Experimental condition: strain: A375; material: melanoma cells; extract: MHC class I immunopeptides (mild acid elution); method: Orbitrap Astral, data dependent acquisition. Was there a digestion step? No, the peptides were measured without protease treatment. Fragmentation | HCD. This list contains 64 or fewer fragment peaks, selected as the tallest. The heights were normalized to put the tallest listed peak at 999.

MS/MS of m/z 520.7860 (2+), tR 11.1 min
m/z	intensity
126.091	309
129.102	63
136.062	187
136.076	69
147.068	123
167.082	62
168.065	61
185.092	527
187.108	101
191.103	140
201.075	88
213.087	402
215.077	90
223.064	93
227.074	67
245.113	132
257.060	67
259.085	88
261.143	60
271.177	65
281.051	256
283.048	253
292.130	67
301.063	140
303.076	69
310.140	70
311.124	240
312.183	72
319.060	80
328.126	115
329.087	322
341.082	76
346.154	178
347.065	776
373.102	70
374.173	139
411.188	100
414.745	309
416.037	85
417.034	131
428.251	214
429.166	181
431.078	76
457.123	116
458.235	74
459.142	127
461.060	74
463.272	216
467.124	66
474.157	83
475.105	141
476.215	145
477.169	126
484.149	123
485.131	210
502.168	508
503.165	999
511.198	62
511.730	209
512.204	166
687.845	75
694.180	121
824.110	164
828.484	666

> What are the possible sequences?
DPPTTKPLTA
Posterior probability: 99%
Other candidates: nothing close

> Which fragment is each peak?
y2 at 191.103, y8 at 828.484, y8++ at 414.745, y9++ at 463.272, b2 at 213.087, b3 at 310.140, b4 at 411.188, b3-H2O at 292.130, a2 at 185.092, internal PTTK at 428.251

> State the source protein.
NADH dehydrogenase [ubiquinone] 1 alpha subcomplex subunit 12 (NDUFA12, Q9UI09), residues 96 to 105.

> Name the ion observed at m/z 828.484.
m/z 828.484 is due to y8, that is, the last 8 residues (PTTKPLTA), charge 1+.

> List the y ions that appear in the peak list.
y2, y8 and y9.